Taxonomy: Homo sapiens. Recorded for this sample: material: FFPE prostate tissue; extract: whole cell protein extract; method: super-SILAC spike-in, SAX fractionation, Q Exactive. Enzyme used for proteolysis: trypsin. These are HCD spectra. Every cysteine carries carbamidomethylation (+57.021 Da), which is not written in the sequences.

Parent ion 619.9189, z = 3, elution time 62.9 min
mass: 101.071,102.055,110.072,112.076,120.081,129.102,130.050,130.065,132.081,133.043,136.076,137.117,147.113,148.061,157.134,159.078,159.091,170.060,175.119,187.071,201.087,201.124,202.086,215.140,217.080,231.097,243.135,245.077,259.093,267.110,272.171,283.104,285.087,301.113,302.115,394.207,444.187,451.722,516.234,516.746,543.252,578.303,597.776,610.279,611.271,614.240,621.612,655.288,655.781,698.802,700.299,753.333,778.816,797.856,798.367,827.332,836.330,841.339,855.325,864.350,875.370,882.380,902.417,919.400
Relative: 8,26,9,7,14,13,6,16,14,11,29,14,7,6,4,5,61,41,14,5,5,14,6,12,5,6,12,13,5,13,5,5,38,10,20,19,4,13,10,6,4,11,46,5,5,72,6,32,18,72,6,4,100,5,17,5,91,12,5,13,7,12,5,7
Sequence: WDCSDYEDTEERPR
Conf.: very high
Modified residues: only the fixed ones
Molecular formula: C76H108N22O31S
Monoisotopic mass: 1856.7272 Da
Bond coverage: 10 of 13
From protein: Anoctamin-7 (ANO7, Q6IWH7)
Order not fixed by the main ion series: T9-R12
Assignments:
778.816	y12(2+)
836.330	y13(2+)
614.240	prec-17(3+)
698.802	y11(2+)
159.091	imm. W
597.776	y9(2+)
655.288	y10(2+)
136.076	imm. Y
102.055	imm. E
302.115	b2
394.207	y6(2+)
175.119	y1
451.722	y7(2+)
245.077	internal ED
133.043	imm. C(cam)
516.234	y8(2+)
231.097	internal TE
827.332	y13-18(2+)
259.093	internal EE
217.080	internal DT
272.171	y2